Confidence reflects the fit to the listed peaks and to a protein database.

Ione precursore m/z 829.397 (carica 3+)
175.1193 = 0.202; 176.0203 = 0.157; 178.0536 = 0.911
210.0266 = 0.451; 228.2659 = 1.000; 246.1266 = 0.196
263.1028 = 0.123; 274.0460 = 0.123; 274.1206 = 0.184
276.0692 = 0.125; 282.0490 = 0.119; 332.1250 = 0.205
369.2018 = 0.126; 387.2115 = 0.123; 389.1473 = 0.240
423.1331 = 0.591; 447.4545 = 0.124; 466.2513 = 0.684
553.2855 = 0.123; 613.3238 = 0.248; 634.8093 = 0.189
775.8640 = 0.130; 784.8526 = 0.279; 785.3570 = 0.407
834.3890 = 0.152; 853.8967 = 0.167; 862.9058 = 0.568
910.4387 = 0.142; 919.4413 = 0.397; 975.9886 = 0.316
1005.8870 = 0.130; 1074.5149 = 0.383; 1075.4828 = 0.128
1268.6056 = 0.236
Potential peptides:
1. FDC(cam)LLLGVGQDGHTC(cam)SLFPGHR: high, 99%
PTMs: carbamidomethylation on C3 and carbamidomethylation on C15
Elemental formula: C108H164N32O32S2
Monoisotopic mass: 2485.1631 Da
Matched intensity: 62%
Bond coverage: 13 of 21
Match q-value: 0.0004
Measured neutral mass: 2485.169 Da
Stretches of unproven order: F1-D2, G9-D11, G12-H13, T14-L17, G20-H21
Annotated peaks: 175.12: y1, 369.20: y3, 466.25: y4, 613.32: y5, 1074.51: y9, 1268.61: y11, 634.81: y11++, 784.85: y14++, 834.39: y15++, 862.91: y16++, 919.44: y17++, 975.99: y18++, 263.10: b2, 423.13: b3, 775.86: y14-H2O++, 853.90: y16-H2O++, 910.44: y17-H2O++, 246.13: C(cam)L-CO internal, 274.12: C(cam)L internal, 389.15: DC(cam)L internal, 785.36: y14++ M+1

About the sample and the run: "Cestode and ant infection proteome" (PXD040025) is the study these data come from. Sample from Temnothorax nylanderi. The peptides come from proteins digested with trypsin. MS instrument: Q Exactive HF | fragmentation: HCD.